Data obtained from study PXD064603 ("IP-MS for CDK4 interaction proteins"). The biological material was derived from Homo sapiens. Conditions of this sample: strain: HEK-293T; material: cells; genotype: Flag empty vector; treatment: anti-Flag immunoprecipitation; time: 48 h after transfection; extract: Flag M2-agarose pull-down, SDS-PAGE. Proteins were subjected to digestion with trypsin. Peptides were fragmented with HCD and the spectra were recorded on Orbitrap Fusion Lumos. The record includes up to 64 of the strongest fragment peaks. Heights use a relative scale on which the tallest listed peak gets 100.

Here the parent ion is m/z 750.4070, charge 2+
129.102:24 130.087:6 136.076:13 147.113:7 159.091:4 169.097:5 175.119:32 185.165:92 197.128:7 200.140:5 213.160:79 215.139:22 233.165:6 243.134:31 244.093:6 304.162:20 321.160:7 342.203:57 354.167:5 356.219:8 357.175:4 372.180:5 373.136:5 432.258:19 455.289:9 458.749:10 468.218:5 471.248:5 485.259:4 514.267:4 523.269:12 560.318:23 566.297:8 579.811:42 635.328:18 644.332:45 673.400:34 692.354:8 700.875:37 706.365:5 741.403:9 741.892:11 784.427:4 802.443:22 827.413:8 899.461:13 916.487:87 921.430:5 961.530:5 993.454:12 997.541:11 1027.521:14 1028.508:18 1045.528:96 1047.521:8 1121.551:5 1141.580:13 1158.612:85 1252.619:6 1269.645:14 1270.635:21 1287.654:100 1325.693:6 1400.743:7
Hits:
1) VLELENELQKER | 99%
Modifications: none
Formula: C64H110N18O23
Error: +0.2 ppm
Matched intensity: 88%
Backbone bonds with an ion: 11 of 11
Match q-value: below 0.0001
Source protein: Huntingtin-interacting protein 1 (HIP1, O00291)
Position in protein: 987-998
Species: Homo sapiens
Residues whose order the peaks leave open: none
Explained peaks: 175.119 y1, 185.165 a2, 213.160 b2, 215.139 internal-LE-CO, 243.134 internal-LE, 244.093 internal-EN, 304.162 y2, 342.203 b3, 354.167 internal-ELE-H2O, 356.219 internal-LEL, 357.175 internal-LEN, 372.180 internal-ELE, 373.136 internal-ENE, 432.258 y3, 455.289 b4, 458.749 y7 2+, 485.259 internal-LELE, 514.267 y8-H2O 2+, 523.269 y8 2+, 560.318 y4, 579.811 y9 2+, 635.328 y10-H2O 2+, 644.332 y10 2+, 673.400 y5, 692.354 y11-NH3 2+, 700.875 y11 2+, 741.403 prec-H2O 2+, 741.892 prec-NH3 2+, 784.427 y6-H2O, 802.443 y6, 827.413 b7, 899.461 y7-NH3, 916.487 y7, 1027.521 y8-H2O, 1028.508 y8-NH3, 1045.528 y8, 1141.580 y9-NH3, 1158.612 y9, 1269.645 y10-H2O, 1270.635 y10-NH3, 1287.654 y10, 1325.693 b11, 1400.743 y11